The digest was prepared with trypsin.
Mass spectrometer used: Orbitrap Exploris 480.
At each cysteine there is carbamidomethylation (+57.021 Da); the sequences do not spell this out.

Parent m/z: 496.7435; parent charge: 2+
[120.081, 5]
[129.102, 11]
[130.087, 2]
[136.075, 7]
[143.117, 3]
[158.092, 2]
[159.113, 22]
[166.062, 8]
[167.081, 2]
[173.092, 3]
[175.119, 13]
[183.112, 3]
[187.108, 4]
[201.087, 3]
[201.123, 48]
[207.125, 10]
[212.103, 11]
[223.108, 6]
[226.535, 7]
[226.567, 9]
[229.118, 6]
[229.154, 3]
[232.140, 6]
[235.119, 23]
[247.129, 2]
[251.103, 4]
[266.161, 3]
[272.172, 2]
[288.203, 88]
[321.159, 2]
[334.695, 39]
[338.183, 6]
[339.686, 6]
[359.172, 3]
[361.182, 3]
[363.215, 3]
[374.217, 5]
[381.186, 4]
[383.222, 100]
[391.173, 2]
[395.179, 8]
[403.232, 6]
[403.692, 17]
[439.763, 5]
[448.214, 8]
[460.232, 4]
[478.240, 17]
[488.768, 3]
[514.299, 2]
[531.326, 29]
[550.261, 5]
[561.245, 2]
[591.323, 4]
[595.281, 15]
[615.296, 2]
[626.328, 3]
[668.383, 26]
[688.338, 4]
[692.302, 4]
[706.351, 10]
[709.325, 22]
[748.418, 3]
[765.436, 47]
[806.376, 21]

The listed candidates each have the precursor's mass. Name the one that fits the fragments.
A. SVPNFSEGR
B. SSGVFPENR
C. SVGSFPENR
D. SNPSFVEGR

A fits best. b and y ions with a match: 9 for A, 1 for B, 4 for C and 3 for D.

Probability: 99%
Peak annotations:
immonium F	120.081
y1-NH3	158.092
a2	159.113
y1	175.119
b2	187.108
y2	232.140
y3	361.182
y7-NH3^2	395.179
y7^2	403.692
y4	448.214
y5	595.281
y6-NH3	692.302
y6	709.325
y7	806.376